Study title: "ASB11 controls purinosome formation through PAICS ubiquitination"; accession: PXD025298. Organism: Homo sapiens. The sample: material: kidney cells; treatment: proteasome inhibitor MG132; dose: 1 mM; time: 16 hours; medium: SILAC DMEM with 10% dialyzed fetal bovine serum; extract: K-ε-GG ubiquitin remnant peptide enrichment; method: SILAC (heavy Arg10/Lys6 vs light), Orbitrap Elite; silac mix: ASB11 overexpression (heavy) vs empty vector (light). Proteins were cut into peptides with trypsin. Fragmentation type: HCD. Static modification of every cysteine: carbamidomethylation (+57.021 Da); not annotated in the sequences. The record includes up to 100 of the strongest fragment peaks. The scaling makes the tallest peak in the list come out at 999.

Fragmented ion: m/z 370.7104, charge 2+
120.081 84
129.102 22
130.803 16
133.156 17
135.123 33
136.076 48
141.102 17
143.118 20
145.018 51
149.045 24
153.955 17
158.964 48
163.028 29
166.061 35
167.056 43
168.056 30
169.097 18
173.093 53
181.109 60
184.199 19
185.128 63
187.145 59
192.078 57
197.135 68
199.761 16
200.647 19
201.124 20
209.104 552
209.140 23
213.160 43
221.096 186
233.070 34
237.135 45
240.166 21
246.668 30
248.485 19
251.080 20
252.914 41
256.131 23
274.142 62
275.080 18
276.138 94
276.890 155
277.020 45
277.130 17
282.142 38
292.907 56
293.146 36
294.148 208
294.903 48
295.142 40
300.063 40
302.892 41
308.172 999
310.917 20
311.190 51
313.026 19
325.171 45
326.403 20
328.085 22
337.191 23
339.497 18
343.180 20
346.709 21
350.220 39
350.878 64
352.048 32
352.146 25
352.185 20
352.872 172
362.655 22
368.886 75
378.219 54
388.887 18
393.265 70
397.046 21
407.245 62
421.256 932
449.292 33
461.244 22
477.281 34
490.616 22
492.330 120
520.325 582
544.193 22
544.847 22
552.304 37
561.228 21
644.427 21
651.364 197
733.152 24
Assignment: AHVIVMA
How sure: 98%
Modified residues: none
Elemental formula: C33H57N9O8S
Calculated monoisotopic mass: 739.4051 Da
Precursor error: +1.6 ppm
Intensity explained: 56%
Backbone bonds with an ion: 5 of 6
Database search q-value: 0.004
Organism: Homo sapiens
Explained peaks:
181.109 a2+
209.104 b2+
209.140 HV-CO internal
213.160 VI internal
221.096 y2+
237.135 HV internal
308.172 b3+
350.220 HVI internal
393.265 a4+
421.256 b4+
449.292 HVIV internal
492.330 a5+
520.325 b5+
651.364 b6+